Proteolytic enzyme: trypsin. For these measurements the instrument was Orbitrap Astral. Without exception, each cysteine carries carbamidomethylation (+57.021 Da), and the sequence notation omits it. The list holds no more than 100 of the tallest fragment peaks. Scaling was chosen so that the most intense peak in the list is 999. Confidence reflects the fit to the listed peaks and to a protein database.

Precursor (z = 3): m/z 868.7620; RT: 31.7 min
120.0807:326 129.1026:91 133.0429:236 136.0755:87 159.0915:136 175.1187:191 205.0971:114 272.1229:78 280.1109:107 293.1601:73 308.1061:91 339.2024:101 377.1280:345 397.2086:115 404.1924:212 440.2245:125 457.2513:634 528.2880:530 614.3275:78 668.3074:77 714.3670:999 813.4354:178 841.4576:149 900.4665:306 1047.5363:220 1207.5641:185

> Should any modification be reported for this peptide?
No.

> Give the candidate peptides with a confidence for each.
1) FGAQPIQVEGVDGVCFSVWAPNAR, probability 85%
2) FGAQPIQVDGIDGVCFSVWAPNAR, probability 10%
More than one sequence is compatible with the scan.

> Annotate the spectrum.
imm. F at 120.0807, imm. C(cam) at 133.0429, imm. W at 159.0915, y1 at 175.1187, b2 at 205.0971, internal GVD at 272.1229, internal CF-CO at 280.1109, internal CF at 308.1061, internal QPI at 339.2024, b4 at 404.1924, y4-NH3 at 440.2245, y4 at 457.2513, y5 at 528.2880, b6 at 614.3275, y6 at 714.3670, y7 at 813.4354, b8 at 841.4576, y8 at 900.4665, y9 at 1047.5363, y10 at 1207.5641

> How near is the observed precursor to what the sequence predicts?
Computed m/z 868.7603, giving +1.9 ppm error.